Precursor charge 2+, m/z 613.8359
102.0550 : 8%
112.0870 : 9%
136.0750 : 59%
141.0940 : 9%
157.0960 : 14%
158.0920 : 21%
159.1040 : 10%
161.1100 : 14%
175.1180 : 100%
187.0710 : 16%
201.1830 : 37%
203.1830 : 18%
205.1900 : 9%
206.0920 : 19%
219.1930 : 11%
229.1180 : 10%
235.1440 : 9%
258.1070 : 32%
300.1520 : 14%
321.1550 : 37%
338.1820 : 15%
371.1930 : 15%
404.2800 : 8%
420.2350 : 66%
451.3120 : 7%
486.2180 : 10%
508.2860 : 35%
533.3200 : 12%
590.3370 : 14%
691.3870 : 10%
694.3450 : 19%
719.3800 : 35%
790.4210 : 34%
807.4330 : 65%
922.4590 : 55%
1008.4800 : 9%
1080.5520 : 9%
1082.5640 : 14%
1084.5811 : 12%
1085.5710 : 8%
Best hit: [iTRAQ8plex]-DLGEAVYR
Assignment confidence: very strong
Chemical formula: C47[13C]7H87N14[15N]O17; Explained intensity: 68%; Bonds covered: 7 of 7; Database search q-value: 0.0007; Protein match: Cold-shock domain-containing protein (PTTT1_LOCUS29359, A0A8J9X845); Taxon: Phaeodactylum tricornutum; Order not shown by the fragments: none
Labelled peaks:
102.0550 : 8% <immonium E>
112.0870 : 9% <immonium R-NH3>
136.0750 : 59% <immonium Y>
141.0940 : 9% <none>
157.0960 : 14% <none>
158.0920 : 21% <y1-NH3>
159.1040 : 10% <none>
161.1100 : 14% <none>
175.1180 : 100% <y1>
187.0710 : 16% <internal-GE>
201.1830 : 37% <none>
203.1830 : 18% <none>
205.1900 : 9% <none>
206.0920 : 19% <none>
219.1930 : 11% <none>
229.1180 : 10% <none>
235.1440 : 9% <none>
258.1070 : 32% <internal-GEA>
300.1520 : 14% <internal-LGE>
321.1550 : 37% <y2-NH3>
338.1820 : 15% <y2>
371.1930 : 15% <internal-LGEA>
404.2800 : 8% <none>
420.2350 : 66% <b1>
451.3120 : 7% <none>
486.2180 : 10% <none>
508.2860 : 35% <y4>
533.3200 : 12% <b2>
590.3370 : 14% <b3>
691.3870 : 10% <a4>
694.3450 : 19% <y6>
719.3800 : 35% <b4>
790.4210 : 34% <b5>
807.4330 : 65% <y7>
922.4590 : 55% <none>
1008.4800 : 9% <none>
1080.5520 : 9% <none>
1082.5640 : 14% <none>
1084.5811 : 12% <none>
1085.5710 : 8% <none>

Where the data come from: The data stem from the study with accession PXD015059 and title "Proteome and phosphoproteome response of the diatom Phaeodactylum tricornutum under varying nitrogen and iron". The sample originates from Phaeodactylum tricornutum. Sample details: material: cells. The proteins were cleaved with trypsin. The mass spectrometer used for acquisition was LTQ Orbitrap Velos.